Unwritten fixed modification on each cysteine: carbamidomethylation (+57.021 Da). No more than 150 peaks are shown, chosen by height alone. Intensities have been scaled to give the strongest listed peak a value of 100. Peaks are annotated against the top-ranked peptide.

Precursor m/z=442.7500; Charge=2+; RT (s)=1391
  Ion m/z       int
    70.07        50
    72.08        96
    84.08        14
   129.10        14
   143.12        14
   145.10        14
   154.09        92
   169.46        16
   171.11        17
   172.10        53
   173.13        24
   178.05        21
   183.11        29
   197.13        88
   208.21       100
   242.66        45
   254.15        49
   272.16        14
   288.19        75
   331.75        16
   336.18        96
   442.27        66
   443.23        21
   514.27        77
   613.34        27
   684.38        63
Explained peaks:
70.07	imm. P
72.08	imm. V
173.13	a2
183.11	b2-H2O
254.15	b3-H2O
272.16	b3
514.27	y5
613.34	y6
684.38	y7
Proposed peptides:
* VTAVAGPNR, probability 90%
Modified residues: none; Monoisotopic mass: 883.4876 Da; Share of listed intensity explained: 36%; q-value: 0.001; Taxon: Amycolatopsis mediterranei; Order not fixed by the main ion series: V1-T2, A5-R9

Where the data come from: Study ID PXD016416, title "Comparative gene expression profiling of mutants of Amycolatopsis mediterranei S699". Taxonomy: Amycolatopsis mediterranei S699. Experimental condition: material: cells. Proteolysis was carried out with trypsin. The experiment used Q Exactive as its mass spectrometer.